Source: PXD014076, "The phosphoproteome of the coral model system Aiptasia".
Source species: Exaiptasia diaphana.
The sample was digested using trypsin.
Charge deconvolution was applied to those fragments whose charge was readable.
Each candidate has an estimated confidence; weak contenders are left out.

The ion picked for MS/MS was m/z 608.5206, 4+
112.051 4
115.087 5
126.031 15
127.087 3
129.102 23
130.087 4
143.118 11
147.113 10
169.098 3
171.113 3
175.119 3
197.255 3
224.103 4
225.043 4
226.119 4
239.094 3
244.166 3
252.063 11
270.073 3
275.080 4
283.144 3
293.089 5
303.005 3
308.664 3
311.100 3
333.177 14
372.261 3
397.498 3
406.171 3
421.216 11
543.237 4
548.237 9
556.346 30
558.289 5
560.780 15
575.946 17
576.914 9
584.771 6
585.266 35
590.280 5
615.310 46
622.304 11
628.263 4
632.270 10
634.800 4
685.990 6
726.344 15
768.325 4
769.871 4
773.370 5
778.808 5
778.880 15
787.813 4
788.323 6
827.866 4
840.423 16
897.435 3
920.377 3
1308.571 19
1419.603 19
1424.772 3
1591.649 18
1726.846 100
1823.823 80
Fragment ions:
615.310 → y(6)
129.102 → y(1)-H2O
1419.603 → b(15)
1591.649 → b(17)
840.423 → y(8)
726.344 → y(7)-NH3
333.177 → y(3)
147.113 → y(1)
590.280 → y(12)-H2O²⁺
558.289 → y(5)
787.813 → b(17)-NH3²⁺
130.087 → y(1)-NH3
897.435 → y(9)
270.073 → b(3)-H2O
Call: DGDKGDKGDTGSTGQDGPQGPQGEK
Estimated probability: 90%
Modified residues: none; Calculated monoisotopic mass: 2430.0531 Da; Bonds covered: 7 of 24